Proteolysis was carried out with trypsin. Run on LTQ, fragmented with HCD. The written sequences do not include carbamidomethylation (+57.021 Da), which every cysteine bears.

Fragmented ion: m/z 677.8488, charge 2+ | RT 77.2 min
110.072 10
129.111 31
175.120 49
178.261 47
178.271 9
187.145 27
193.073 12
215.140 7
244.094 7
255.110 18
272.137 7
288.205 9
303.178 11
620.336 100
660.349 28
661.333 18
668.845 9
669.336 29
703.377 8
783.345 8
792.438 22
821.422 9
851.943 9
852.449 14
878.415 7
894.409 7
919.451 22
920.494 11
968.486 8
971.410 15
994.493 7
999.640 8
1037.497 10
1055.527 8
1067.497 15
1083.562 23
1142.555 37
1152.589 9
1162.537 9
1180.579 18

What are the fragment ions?
mz,ion
175.120,y1 +R
288.205,y2 +L
792.438,y7
920.494,y8 +Q
1083.562,y9 +Y
620.336,y10^2 +R
272.137,b2 +DR
783.345,b6
1067.497,b9 +VNA
1180.579,b10 +L
255.110,b2-17
1152.589,a10
668.845,p-18^2
669.336,p-17^2

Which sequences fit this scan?
DRYQGYVNALR
Match probability: 99%

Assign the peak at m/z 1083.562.
The signal at m/z 1083.562 is annotated y9: the last 9 residues (YQGYVNALR), charge 1+.

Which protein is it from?
Probable transcriptional regulator protein, LacI family (RHE_CH03622, Q2K459), residues 204 to 214.